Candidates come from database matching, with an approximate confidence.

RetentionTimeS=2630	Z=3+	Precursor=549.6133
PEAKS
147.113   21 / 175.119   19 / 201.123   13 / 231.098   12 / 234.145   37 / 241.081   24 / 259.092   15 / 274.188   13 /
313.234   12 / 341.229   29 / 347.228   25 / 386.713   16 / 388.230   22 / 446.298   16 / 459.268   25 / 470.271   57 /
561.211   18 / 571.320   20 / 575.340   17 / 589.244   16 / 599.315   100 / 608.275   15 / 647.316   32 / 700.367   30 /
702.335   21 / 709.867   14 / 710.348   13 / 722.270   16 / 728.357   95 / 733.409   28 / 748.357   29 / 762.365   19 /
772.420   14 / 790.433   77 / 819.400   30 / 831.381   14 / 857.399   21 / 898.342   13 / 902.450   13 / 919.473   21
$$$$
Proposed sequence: RALEEEEGGTEVLSK
Posterior probability: 99%
Modifications: none; Elemental formula: C68H115N19O28; Bond coverage: 12 of 14; From protein: tRNA-dihydrouridine(16/17) synthase [NAD(P)(+)]-like (DUS1L, Q6P1R4); Residues: 356-370; Neutral mass: 1645.818 Da; Stretches of unproven order: R1-A2, G9-T10
Ions assigned: 599.315 (b5); 728.357 (b6); 790.433 (y8); 470.271 (b4); 234.145 (y2); 700.367 (a6); 341.229 (b3); 733.409 (y7); 347.228 (y3); 241.081 (internal-EE-H2O); 857.399 (b7); 919.473 (y9); 147.113 (y1); 571.320 (a5); 575.340 (y5); 446.298 (y4); 386.713 (y8-H2O^2+); 259.092 (internal-EE); 772.420 (y8-H2O); 902.450 (y9-NH3); 201.123 (internal-LS); 710.348 (y13^2+); 231.098 (internal-TE); 313.234 (a3)

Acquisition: The sample analysed here came from Homo sapiens. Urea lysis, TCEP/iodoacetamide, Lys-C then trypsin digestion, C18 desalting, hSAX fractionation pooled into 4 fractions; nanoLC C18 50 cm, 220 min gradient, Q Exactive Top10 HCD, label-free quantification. The sample: strain: NB4; material: cells; medium: RPMI-1640; method: label-free nanoLC-MS/MS, Q Exactive, Top10 HCD. Proteins were digested with trypsin. Note that fragmentation was by HCD.